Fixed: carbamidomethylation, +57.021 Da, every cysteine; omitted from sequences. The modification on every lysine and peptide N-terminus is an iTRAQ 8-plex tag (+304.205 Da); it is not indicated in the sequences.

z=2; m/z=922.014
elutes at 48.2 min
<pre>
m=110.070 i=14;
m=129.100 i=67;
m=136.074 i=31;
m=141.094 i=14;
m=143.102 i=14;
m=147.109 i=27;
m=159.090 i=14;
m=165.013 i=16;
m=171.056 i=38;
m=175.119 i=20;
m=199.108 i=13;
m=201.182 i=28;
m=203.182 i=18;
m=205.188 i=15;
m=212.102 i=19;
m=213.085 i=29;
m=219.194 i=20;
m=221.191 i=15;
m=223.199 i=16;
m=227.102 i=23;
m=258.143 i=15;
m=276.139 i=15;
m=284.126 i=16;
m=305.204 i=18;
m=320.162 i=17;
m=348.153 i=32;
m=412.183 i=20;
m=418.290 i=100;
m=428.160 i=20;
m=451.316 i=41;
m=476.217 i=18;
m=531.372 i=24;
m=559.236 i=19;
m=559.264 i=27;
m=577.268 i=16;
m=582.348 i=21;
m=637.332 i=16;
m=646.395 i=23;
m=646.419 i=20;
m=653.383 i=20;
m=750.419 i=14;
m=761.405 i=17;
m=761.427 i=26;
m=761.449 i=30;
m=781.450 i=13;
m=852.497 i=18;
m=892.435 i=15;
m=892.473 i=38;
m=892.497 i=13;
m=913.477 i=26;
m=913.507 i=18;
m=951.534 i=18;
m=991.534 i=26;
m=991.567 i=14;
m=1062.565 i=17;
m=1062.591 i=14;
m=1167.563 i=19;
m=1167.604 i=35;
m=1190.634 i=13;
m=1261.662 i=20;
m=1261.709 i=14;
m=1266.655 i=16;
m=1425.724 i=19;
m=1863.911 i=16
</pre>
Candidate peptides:
- LIDDMVAQAMK (confidence 0.99)
Modifications: only the fixed ones
Calculated mass: 1842.0205 Da
Backbone bonds with an ion: 10 of 10
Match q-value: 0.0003
Species: Felis catus
Observed mass: 1842.013 Da
Order not shown by the fragments: none
Peak assignments:
<pre>
m=110.070 i=14 "n/a";
m=129.100 i=67 "n/a";
m=136.074 i=31 "n/a";
m=141.094 i=14 "n/a";
m=143.102 i=14 "n/a";
m=147.109 i=27 "n/a";
m=159.090 i=14 "n/a";
m=165.013 i=16 "n/a";
m=171.056 i=38 "n/a";
m=175.119 i=20 "n/a";
m=199.108 i=13 "n/a";
m=201.182 i=28 "n/a";
m=203.182 i=18 "n/a";
m=205.188 i=15 "n/a";
m=212.102 i=19 "n/a";
m=213.085 i=29 "n/a";
m=219.194 i=20 "n/a";
m=221.191 i=15 "n/a";
m=223.199 i=16 "n/a";
m=227.102 i=23 "n/a";
m=258.143 i=15 "n/a";
m=276.139 i=15 "n/a";
m=284.126 i=16 "n/a";
m=305.204 i=18 "n/a";
m=320.162 i=17 "n/a";
m=348.153 i=32 "n/a";
m=412.183 i=20 "n/a";
m=418.290 i=100 "b1";
m=428.160 i=20 "n/a";
m=451.316 i=41 "y1";
m=476.217 i=18 "n/a";
m=531.372 i=24 "b2";
m=559.236 i=19 "n/a";
m=559.264 i=27 "n/a";
m=577.268 i=16 "n/a";
m=582.348 i=21 "y2";
m=637.332 i=16 "n/a";
m=646.395 i=23 "n/a";
m=646.419 i=20 "b3";
m=653.383 i=20 "y3";
m=750.419 i=14 "n/a";
m=761.405 i=17 "n/a";
m=761.427 i=26 "b4";
m=761.449 i=30 "n/a";
m=781.450 i=13 "y4";
m=852.497 i=18 "y5";
m=892.435 i=15 "n/a";
m=892.473 i=38 "b5";
m=892.497 i=13 "n/a";
m=913.477 i=26 "n/a";
m=913.507 i=18 "prec-17^2";
m=951.534 i=18 "y6";
m=991.534 i=26 "b6";
m=991.567 i=14 "n/a";
m=1062.565 i=17 "n/a";
m=1062.591 i=14 "b7";
m=1167.563 i=19 "n/a";
m=1167.604 i=35 "n/a";
m=1190.634 i=13 "b8";
m=1261.662 i=20 "b9";
m=1261.709 i=14 "n/a";
m=1266.655 i=16 "n/a";
m=1425.724 i=19 "y10";
m=1863.911 i=16 "n/a"
</pre>

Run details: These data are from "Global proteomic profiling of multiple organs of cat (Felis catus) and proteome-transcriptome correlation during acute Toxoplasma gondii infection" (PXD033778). Species sampled: Felis catus. Conditions of this sample: time: 7 days post-infection. Proteins were subjected to digestion with trypsin. Instrument for these spectra: TripleTOF 5600.